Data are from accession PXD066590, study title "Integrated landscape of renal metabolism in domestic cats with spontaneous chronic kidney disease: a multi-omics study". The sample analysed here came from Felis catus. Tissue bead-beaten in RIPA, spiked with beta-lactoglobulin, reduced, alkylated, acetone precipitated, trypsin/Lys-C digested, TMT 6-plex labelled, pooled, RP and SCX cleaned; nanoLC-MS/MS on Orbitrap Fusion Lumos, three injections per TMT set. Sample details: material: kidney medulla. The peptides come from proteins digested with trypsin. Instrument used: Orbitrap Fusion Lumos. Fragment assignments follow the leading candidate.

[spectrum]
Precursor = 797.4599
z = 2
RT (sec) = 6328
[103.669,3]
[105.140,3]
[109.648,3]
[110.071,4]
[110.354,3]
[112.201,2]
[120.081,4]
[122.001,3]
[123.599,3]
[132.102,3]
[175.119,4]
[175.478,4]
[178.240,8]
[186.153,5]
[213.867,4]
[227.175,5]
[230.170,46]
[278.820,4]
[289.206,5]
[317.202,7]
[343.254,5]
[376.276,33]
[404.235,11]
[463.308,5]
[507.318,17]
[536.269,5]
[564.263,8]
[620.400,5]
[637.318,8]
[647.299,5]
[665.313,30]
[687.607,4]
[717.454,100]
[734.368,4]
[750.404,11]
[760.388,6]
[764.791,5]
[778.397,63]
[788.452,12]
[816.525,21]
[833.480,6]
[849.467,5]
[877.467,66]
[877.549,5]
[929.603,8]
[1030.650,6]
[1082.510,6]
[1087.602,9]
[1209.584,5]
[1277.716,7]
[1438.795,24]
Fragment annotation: 376.276: y1 +K[+229.1629]; 507.318: y2 +M; 620.400: y3 +L; 717.454: y4 +P; 816.525: y5 +V; 929.603: y6 +I; 1030.650: y7 +T; 1277.716: y9 +SC[+57.0215]; 317.202: b1 +[+229.1629]-S; 404.235: b2 +S; 564.263: b3 +C[+57.0215]; 665.313: b4 +T; 778.397: b5 +I; 877.467: b6 +V; 1087.602: b8 +PL; 647.299: b4-H2O; 760.388: b5-H2O; 289.206: a1; 536.269: a3; 637.318: a4; 750.404: a5; 849.467: a6; 788.452: prec-H2O^2+; 230.170: cleaved tag
Leading candidate: [+229.1629]-SSC[+57.0215]TIVPLMK[+229.1629] (very strong, 99%)
Elemental formula: C64[13C]8H126N14[15N]2O19S2 | Calculated monoisotopic mass: 1592.9036 Da